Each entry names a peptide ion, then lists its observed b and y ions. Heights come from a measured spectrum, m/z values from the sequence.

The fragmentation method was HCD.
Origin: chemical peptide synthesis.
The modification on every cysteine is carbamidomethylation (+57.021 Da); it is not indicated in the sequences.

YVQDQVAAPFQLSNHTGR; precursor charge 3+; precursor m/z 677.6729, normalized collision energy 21
175.119	6	y1
263.139	27	b2
391.198	14	b3
506.225	21	b4
578.797	33	y10(2+)
584.290	30	y5
614.315	39	y11(2+)
634.283	9	b5
649.834	98	y12(2+)
671.322	13	y6
699.368	46	y13(2+)
733.352	14	b6
763.397	18	y14(2+)
804.389	6	b7
820.911	58	y15(2+)
875.426	4	b8
884.940	100	y16(2+)
934.474	7	y17(2+)
1156.586	4	y10

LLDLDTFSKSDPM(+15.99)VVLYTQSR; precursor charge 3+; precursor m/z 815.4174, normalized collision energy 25
175.119	8	y1
227.175	46	b2
262.151	8	y2
342.202	85	b3
384.206	4	y6(2+)
390.210	12	y3
433.740	4	y7(2+)
455.286	12	b4
491.257	34	y4
570.313	19	b5
605.318	87	y10(2+)
618.311	7	b11(2+)
654.321	90	y5
666.838	7	b12(2+)
671.361	11	b6
740.355	38	b13(2+)
767.405	100	y6
770.395	12	y13(2+)
789.890	39	b14(2+)
813.911	33	y14(2+)
818.429	12	b7
839.424	25	b15(2+)
866.473	69	y7
887.446	35	y15(2+)
895.966	6	b16(2+)
937.969	39	y16(2+)
965.541	23	y8
977.498	3	b17(2+)
995.483	61	y17(2+)
1052.025	25	y18(2+)
1109.538	70	y19(2+)
1166.080	7	y20(2+)
1209.630	16	y10
1235.615	40	b11
1411.689	7	y12
1578.772	4	b14

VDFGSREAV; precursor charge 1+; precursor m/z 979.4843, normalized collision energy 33
215.103	2	b2
618.321	3	y6
662.326	4	b6
765.389	100	y7
791.368	3	b7
862.405	3	b8
880.416	26	y8

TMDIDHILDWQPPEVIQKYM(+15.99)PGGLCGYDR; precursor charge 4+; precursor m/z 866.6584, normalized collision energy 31
175.119	15	y1
233.095	6	b2
348.122	4	b3
497.724	11	y9(2+)
510.231	4	y4
527.747	3	b9(2+)
620.787	5	b10(2+)
666.985	11	y17(3+)
670.261	9	y5
684.816	3	b11(2+)
699.336	100	y18(3+)
713.292	15	b6
716.821	4	y12(2+)
783.345	3	y6
826.376	21	b7
837.392	9	y14(2+)
840.367	6	y7
886.927	7	y15(2+)
897.388	5	y8
939.460	16	b8
951.448	7	y16(2+)
963.467	4	y24(3+)
994.441	51	y9
999.974	25	y17(2+)
1016.496	39	b17(2+)
1039.504	4	y26(3+)
1048.501	62	y18(2+)
1054.487	45	b9
1141.476	7	y10
1240.567	25	b10
1304.540	8	y11
1368.625	24	b11
1560.693	4	y13

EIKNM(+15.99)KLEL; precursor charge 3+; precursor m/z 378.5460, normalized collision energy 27
132.102	100	y1
243.134	59	b2
261.145	3	y2
325.183	3	y5(2+)
371.229	6	b3
374.229	4	y3
380.705	14	b6(2+)
437.247	18	b7(2+)
446.252	26	y7(2+)
502.324	11	y4
502.794	6	y8(2+)
632.307	17	b5
649.359	2	y5
760.402	8	b6
763.402	5	y6

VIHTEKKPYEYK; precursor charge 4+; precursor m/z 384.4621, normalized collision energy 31
147.113	44	y1
310.176	67	y2
350.171	63	y5(2+)
439.219	13	y3
441.563	98	y10(3+)
478.266	14	y7(2+)
479.258	63	y11(3+)
593.311	60	y9(2+)
602.282	30	y4
699.335	100	y5
827.430	19	y6

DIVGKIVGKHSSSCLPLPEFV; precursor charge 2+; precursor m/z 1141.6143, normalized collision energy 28
229.118	6	b2
265.155	9	y2
328.187	5	b3
385.208	6	b4
491.250	100	y4
513.303	3	b5
604.334	3	y5
626.387	14	b6
701.387	43	y6
725.456	17	b7
791.424	20	b15(2+)
814.471	4	y7
839.951	18	b16(2+)
896.493	87	b17(2+)
910.572	6	b9
945.019	6	b18(2+)
978.025	7	y18(2+)
1009.541	30	b19(2+)
1027.559	7	y19(2+)
1083.075	37	b20(2+)
1084.101	6	y20(2+)
1221.695	4	b12
1581.842	6	b15